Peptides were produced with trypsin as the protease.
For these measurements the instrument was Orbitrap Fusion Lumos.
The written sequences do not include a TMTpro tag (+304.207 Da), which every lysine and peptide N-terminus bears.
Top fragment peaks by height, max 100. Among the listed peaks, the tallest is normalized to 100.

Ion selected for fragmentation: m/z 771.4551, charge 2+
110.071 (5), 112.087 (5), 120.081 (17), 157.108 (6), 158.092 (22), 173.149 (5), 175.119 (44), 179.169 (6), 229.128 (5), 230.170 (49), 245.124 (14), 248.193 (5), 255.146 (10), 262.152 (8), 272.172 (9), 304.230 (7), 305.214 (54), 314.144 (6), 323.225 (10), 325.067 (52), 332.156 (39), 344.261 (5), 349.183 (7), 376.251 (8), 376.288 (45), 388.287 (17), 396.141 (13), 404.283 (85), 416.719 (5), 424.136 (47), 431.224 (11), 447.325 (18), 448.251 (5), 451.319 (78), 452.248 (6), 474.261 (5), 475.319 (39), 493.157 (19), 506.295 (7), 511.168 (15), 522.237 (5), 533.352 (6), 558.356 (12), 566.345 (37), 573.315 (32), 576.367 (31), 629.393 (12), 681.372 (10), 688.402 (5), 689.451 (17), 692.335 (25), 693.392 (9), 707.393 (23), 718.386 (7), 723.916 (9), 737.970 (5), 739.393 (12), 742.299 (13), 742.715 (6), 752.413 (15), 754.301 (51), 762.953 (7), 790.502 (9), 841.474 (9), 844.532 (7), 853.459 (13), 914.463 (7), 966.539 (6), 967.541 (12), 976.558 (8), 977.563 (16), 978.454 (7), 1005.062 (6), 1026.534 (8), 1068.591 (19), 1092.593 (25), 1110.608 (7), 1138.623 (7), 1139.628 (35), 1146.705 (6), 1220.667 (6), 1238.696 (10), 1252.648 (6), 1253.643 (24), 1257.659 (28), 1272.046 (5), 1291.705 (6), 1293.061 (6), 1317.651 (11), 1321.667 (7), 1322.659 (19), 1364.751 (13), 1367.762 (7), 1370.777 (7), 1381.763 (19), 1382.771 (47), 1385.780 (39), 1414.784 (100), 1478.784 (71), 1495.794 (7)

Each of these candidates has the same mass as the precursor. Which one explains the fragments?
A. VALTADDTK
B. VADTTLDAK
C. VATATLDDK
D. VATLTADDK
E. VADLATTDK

D; VATLTADDK. Looking at matched b and y ions, we get 6 for A, 4 for B, 10 for C, 13 for D and 6 for E.

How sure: 0.99
Ions assigned: 404.28 b1 | 451.32 y1 | 305.21 whole tag | 376.29 a1 | 475.32 b2 | 566.35 y2 | 576.37 b3 | 447.33 a2 | 689.45 b4 | 752.41 y4 | 853.46 y5 | 558.36 b3-H2O | 681.37 y3 | 790.50 b5 | 976.56 b7 | 1138.62 y8 | 966.54 y6